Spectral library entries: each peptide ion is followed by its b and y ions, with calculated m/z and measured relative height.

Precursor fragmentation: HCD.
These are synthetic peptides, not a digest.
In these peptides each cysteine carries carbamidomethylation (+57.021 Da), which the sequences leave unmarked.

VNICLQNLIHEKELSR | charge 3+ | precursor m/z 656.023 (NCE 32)
820.433 (999) y13++
214.119 (689) b2
740.418 (579) y12++
876.975 (490) y14++
898.474 (400) y7
683.875 (240) y11++
1011.558 (190) y8
619.846 (180) y10++
933.996 (170) y15++
761.415 (160) y6
449.741 (140) y7++
327.203 (130) b3
632.373 (130) y5
1238.685 (110) y10
175.119 (80) y1
504.278 (80) y4
375.235 (70) y3
1124.642 (70) y9
506.283 (50) y8++
562.825 (50) y9++
1366.744 (50) y11
262.151 (30) y2
731.895 (30) b12++
1479.828 (30) y12
487.233 (20) b4

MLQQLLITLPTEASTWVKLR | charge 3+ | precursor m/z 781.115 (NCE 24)
864.506 (999) y15++
807.964 (912) y14++
751.422 (760) y13++
921.048 (521) y16++
644.356 (500) y11++
985.078 (478) y17++
614.333 (326) b5
700.898 (304) y12++
1287.706 (304) y11
1049.107 (282) y18++
373.190 (261) b3
727.417 (217) b6
245.132 (174) b2
501.249 (174) b4
840.501 (65) b7
175.119 (43) y1
288.203 (43) y2
889.525 (43) y7
960.562 (43) y8
1105.649 (43) y19++
1501.837 (43) y13
416.298 (22) y3
1089.605 (22) y9

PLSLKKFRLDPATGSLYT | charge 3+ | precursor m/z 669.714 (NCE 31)
863.007 (999) b16++
806.464 (689) b15++
283.129 (519) y2
120.066 (500) y1
599.869 (270) b10++
944.538 (190) b17++
298.176 (130) b3
762.948 (130) b14++
211.144 (100) b2
683.914 (90) b12++
1198.731 (90) b10
734.438 (70) b13++
539.355 (60) b5
411.260 (50) b4
667.450 (20) b6

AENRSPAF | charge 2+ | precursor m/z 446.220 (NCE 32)
726.353 (999) b7
691.352 (929) y6
166.086 (909) y1
558.263 (649) b5
201.087 (240) b2
471.231 (220) b4
820.395 (170) y7
328.162 (160) b6++
655.316 (160) b6
279.635 (140) b5++
334.176 (110) y3
577.309 (80) y5
363.680 (50) b7++
237.123 (40) y2
421.208 (30) y4

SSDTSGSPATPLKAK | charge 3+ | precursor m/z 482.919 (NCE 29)
556.382 (999) y5
825.519 (759) y8
413.263 (669) y8++
175.071 (440) b2
657.429 (370) y6
579.330 (280) y12++
636.843 (280) y13++
278.694 (270) y5++
528.806 (250) y11++
728.466 (180) y7
147.113 (160) y1
969.573 (150) y10
218.150 (140) y2
290.098 (130) b3
346.245 (130) y3
680.359 (130) y14++
456.779 (120) y9++
485.290 (120) y10++
391.146 (100) b4
622.231 (80) b7
1056.605 (80) y11
459.329 (70) y4
329.218 (60) y6++
912.551 (60) y9
790.321 (50) b9
535.199 (40) b6
478.178 (10) b5

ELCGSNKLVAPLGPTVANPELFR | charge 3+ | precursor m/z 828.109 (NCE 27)
705.891 (999) y13++
846.447 (849) y7
572.311 (809) y10++
1072.546 (749) b10
1143.616 (739) y10
661.367 (569) y5
1200.637 (480) y11
775.410 (440) y6
1001.508 (300) b9
741.409 (290) y14++
600.822 (270) y11++
945.515 (260) y8
1339.704 (230) b13
1282.682 (190) b12
585.303 (180) b11++
1046.563 (140) y9
1410.774 (140) y13
902.440 (120) b8
1313.721 (90) y12
1040.581 (80) y20++
1120.596 (80) y21++
175.119 (60) y1
536.776 (60) b10++
641.845 (60) b12++
403.165 (50) b3
435.271 (50) y3
789.356 (50) b7
322.187 (40) y2
451.724 (40) b8++
501.258 (40) b9++
818.940 (40) b16++
243.134 (30) b2
547.218 (30) b5
564.314 (30) y4
769.406 (30) b15++
1481.811 (30) y14
331.187 (20) y5++
523.785 (20) y9++
657.364 (20) y12++
718.882 (20) b14++
854.459 (20) b17++
1169.598 (20) b11

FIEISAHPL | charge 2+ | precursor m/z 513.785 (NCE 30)
766.409 (999) y7
261.160 (470) b2
524.283 (310) y5
637.367 (310) y6
229.155 (210) y2
390.202 (160) b3
366.214 (120) y3
879.493 (100) y8
437.251 (50) y4
132.102 (30) y1
262.645 (20) y5++

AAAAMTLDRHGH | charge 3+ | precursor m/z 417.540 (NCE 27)
554.769 (999) y10++
156.077 (839) y1
548.272 (839) b11++
143.081 (819) b2
519.251 (569) y9++
483.732 (549) y8++
418.212 (440) y7++
519.761 (280) b10++
590.288 (260) y11++
835.417 (250) y7
734.369 (210) y6
214.119 (200) b3
621.285 (200) y5
213.098 (160) y2
506.258 (100) y4
966.457 (80) y8
350.157 (50) y3
1037.495 (30) y9
285.156 (20) b4

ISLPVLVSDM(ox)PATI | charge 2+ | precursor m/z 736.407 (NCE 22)
750.334 (999) y7
401.239 (440) y4
722.481 (370) b7
233.150 (190) y2
849.402 (130) y8
510.329 (110) b5
623.413 (110) b6
1071.575 (100) b10
962.486 (80) y9
1158.608 (70) y11
1239.665 (60) b12
548.275 (50) y5
132.102 (20) y1
201.123 (20) b2
314.207 (20) b3
663.302 (20) y6
924.540 (20) b9

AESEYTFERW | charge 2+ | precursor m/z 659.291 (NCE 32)
901.420 (999) y6
738.357 (879) y5
1117.495 (849) y8
201.087 (669) b2
637.309 (450) y4
1030.463 (270) y7
361.198 (180) y2
490.241 (170) y3
288.119 (160) b3
417.162 (70) b4
205.097 (40) y1
1113.485 (30) b9
1246.537 (20) y9
681.273 (10) b6

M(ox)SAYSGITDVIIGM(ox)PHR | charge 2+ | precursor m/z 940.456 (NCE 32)
235.075 (999) b2
306.112 (749) b3
1154.599 (679) y10
613.287 (509) y5
1411.736 (420) y13
409.231 (400) y3
1324.704 (380) y12
839.456 (340) y7
726.372 (330) y6
1053.551 (220) y9
938.524 (190) y8
1574.800 (190) y14
175.119 (160) y1
469.175 (160) b4
1267.683 (140) y11
827.360 (40) b8
942.387 (40) b9
1041.456 (30) b10

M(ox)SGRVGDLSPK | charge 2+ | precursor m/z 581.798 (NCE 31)
244.166 (999) y2
919.430 (612) b9
719.314 (532) b7
444.282 (403) y4
331.198 (145) y3
147.113 (113) y1
832.398 (81) b8
715.398 (32) y7
360.161 (16) b7++
448.197 (16) b4
460.219 (16) b9++
508.745 (16) b10++
547.266 (16) b5
616.330 (16) y6